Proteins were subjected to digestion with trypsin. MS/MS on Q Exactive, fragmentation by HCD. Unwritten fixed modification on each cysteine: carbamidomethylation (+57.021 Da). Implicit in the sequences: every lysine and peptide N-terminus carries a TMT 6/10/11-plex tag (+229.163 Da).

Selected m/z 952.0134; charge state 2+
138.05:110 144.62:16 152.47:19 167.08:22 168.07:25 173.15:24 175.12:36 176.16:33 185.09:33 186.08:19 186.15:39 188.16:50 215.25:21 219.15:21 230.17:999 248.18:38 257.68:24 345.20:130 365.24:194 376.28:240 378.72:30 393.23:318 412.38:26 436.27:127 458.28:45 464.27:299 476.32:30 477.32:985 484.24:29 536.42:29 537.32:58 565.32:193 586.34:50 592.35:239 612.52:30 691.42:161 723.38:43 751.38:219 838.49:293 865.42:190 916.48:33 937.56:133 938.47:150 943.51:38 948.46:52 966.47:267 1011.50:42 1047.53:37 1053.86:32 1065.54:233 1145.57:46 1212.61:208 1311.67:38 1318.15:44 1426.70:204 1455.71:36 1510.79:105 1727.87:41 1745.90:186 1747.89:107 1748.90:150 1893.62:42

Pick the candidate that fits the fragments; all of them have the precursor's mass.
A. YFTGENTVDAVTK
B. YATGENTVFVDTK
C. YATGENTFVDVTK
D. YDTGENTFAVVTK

It's B: YATGENTVFVDTK.

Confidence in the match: 99%
Peak annotations: 230.17 -> whole tag, 365.24 -> a1, 376.28 -> y1, 393.23 -> b1, 436.27 -> a2, 464.27 -> b2, 477.32 -> y2, 537.32 -> a3, 565.32 -> b3, 592.35 -> y3, 691.42 -> y4, 751.38 -> b5, 838.49 -> y5, 865.42 -> b6, 937.56 -> y6, 938.47 -> a7, 943.51 -> prec-NH3++, 948.46 -> b7-H2O, 966.47 -> b7, 1047.53 -> b8-H2O, 1065.54 -> b8, 1212.61 -> b9, 1311.67 -> b10, 1426.70 -> b11, 1510.79 -> y12